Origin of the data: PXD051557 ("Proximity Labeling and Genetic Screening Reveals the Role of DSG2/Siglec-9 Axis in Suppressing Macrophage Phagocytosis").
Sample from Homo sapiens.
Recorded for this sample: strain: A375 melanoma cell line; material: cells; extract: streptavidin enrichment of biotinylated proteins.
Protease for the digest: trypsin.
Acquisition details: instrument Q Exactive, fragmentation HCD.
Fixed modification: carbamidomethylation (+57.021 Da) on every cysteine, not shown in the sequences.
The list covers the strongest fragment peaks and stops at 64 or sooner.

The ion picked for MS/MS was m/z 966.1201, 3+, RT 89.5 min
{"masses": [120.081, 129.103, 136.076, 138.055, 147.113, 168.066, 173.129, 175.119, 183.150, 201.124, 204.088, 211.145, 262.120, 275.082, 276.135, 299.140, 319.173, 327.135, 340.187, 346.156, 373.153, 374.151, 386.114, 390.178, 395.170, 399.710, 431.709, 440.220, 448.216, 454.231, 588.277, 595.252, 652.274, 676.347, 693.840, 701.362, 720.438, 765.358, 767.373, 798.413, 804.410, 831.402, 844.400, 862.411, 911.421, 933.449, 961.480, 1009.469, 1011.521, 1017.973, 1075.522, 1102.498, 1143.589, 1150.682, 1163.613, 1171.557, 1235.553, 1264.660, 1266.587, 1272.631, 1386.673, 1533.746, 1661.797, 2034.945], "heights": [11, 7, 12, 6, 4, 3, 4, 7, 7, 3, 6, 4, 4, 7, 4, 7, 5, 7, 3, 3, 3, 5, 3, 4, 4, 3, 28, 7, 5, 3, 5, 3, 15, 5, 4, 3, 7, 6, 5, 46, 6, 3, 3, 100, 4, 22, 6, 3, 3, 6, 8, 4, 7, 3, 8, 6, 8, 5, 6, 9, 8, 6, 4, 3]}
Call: YYLVHQEPLENFQCNVPLGM[+15.9949]ESGR
Chance of being right: 99%
Mass error: +2.2 ppm
Matched intensity: 86%
From protein: Neuropilin-2 (NRP2, O60462)
Order taken from the database: V4-H5, P8-L9, S22-G23
Assignments: 862.411 y8 | 798.413 y8-CH4SO | 431.709 y8^2+ | 933.449 b7 | 652.274 y6 | 136.076 immonium Y | 120.081 immonium F | 1272.631 b10 | 1235.553 y11 | 1386.673 b11 | 1075.522 y10 | 1143.589 b9 | 175.119 y1 | 327.135 b2 | 275.082 internal-CN | 183.150 internal-PL-CO | 299.140 a2 | 440.220 b3 | 1171.557 y11-CH4SO | 804.410 b6 | 765.358 y7 | 1533.746 b12 | 961.480 y9 | 1017.973 b16^2+ | 767.373 b12^2+ | 588.277 y6-CH4SO | 374.151 internal-CNV | 448.216 y4 | 319.173 y3 | 676.347 b5 | 276.135 internal-FQ | 693.840 b11^2+ | 1661.797 b13 | 211.145 internal-PL | 1102.498 y19-NH3^2+ | 911.421 b14^2+ | 390.178 internal-NFQ | 395.170 internal-HQE | 262.120 internal-NF | 340.187 internal-EPL | 1009.469 b16-NH3^2+ | 701.362 y7-CH4SO | 454.231 internal-PLEN | 595.252 y5 | 1011.521 y10-CH4SO | 831.402 b13^2+ | 2034.945 b16 | 844.400 y8-H2O | 399.710 y8-CH4SO^2+